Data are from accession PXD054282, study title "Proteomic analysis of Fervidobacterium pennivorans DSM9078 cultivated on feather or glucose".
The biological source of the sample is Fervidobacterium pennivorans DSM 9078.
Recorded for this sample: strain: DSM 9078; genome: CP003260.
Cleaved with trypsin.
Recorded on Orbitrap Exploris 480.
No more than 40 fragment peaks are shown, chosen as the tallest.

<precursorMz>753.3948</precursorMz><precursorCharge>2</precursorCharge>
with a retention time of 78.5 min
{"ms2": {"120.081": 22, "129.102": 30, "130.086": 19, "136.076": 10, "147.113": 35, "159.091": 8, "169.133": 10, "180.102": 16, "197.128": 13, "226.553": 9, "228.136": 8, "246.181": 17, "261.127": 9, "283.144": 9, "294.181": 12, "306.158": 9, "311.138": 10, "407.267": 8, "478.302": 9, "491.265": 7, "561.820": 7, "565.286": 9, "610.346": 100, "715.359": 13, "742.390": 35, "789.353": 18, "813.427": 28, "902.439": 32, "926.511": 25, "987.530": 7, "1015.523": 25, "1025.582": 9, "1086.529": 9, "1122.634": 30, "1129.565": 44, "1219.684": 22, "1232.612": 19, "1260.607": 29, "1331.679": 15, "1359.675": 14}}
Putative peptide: SGMDRLEIINMVK (confidence 99%)
Elemental formula: C63H112N18O20S2; Error: +0.6 ppm; Intensity explained: 42%; Backbone bonds with an ion: 6 of 12; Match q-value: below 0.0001; Observed mass: 1504.775 Da; Termini: one end was not made by the enzyme; Stretches of unproven order: S1-E7
Identified fragments:
- b10, 1129.565
- y1, 147.113
- b8, 902.439
- y1-H2O, 129.102
- b11, 1260.607
- b9, 1015.523
- y1-NH3, 130.086
- a11, 1232.612
- b7, 789.353
- y2, 246.181
- a12, 1331.679
- b12, 1359.675
- b10(2+), 565.286
- y4, 491.265
- a9, 987.530